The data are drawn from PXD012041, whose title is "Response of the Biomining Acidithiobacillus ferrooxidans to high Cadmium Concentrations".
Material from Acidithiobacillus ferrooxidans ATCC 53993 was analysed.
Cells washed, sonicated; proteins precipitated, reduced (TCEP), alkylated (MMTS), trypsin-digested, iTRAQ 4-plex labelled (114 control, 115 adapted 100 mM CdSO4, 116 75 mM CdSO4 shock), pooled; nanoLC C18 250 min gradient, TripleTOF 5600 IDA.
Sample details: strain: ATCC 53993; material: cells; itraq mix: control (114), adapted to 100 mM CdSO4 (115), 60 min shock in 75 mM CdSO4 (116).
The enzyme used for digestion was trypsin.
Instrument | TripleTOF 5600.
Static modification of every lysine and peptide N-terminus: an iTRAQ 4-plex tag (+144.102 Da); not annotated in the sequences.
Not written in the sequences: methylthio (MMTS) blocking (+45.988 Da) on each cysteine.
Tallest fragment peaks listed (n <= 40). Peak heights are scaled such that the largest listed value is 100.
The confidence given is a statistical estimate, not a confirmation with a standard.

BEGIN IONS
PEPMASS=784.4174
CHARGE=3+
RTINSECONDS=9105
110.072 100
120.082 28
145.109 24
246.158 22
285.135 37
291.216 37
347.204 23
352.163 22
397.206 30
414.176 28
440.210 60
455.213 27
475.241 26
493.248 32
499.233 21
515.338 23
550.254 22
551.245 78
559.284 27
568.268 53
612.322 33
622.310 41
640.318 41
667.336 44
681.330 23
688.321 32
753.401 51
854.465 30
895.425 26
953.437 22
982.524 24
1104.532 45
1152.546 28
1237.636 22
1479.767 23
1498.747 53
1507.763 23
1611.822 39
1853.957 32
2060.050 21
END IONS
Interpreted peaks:
| m/z | ion |
|---|---|
| 515.338 | y4 |
| 2060.050 | y18 |
| 493.248 | b3 |
| 640.318 | b4 |
| 753.401 | b5 |
| 982.524 | b7 |
| 854.465 | y8-NH3 |
| 1479.767 | y13-H2O |
| 475.241 | b3-H2O |
| 622.310 | b4-H2O |
| 612.322 | a4 |
| 120.082 | F immonium |
| 145.109 | whole tag |
Candidate: FNSFITQQLEQGAIDALRR
Assignment confidence: high
Mods: only the fixed ones
Formula: C101[13C]3H167N30[15N]O31
Theoretical neutral mass: 2350.2515 Da
Mass error: -9.0 ppm
Share of listed intensity explained: 29%
Bonds covered: 6 of 18
Source protein: 6,7-dimethyl-8-ribityllumazine synthase (ribH, B5ELV8)
Organism: Acidithiobacillus ferrooxidans
Measured neutral mass: 2350.230 Da
Order not shown by the fragments: N2-S3, T6-Q7, Q8-D15, A16-R19